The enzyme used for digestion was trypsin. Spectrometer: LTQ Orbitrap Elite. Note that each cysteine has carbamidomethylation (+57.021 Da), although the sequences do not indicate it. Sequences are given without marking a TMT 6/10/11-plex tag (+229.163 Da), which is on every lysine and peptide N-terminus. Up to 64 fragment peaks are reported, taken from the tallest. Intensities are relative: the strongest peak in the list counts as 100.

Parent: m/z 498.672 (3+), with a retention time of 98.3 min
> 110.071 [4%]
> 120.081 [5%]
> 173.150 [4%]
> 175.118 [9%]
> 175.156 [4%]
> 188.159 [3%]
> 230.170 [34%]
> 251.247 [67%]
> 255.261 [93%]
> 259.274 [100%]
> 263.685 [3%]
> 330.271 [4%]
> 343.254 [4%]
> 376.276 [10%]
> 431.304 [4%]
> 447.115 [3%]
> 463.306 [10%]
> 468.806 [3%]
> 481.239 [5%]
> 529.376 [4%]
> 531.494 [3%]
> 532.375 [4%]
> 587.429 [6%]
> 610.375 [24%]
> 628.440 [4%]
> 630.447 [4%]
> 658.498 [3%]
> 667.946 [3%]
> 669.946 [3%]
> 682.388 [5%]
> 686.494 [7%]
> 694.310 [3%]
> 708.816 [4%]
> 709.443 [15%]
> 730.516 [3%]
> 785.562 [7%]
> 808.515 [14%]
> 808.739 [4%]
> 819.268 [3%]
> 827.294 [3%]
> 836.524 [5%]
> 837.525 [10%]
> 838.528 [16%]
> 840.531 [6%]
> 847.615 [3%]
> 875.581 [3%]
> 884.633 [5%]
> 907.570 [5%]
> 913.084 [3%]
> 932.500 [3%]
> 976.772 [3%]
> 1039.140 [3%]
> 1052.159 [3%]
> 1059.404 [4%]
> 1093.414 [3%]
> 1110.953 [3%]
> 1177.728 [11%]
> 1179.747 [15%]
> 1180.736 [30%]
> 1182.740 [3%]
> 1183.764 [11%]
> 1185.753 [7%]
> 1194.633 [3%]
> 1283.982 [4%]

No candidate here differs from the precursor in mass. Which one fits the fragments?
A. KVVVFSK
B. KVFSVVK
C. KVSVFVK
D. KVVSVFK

Final answer: A, KVVVFSK.

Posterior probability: 0.99
Peak identities: {"376.276": "y1", "463.306": "y2", "610.375": "y3", "709.443": "y4", "808.515": "y5", "907.570": "y6", "587.429": "b1", "686.494": "b2", "785.562": "b3", "884.633": "b4", "658.498": "a2", "120.081": "immonium F", "230.170": "intact tag"}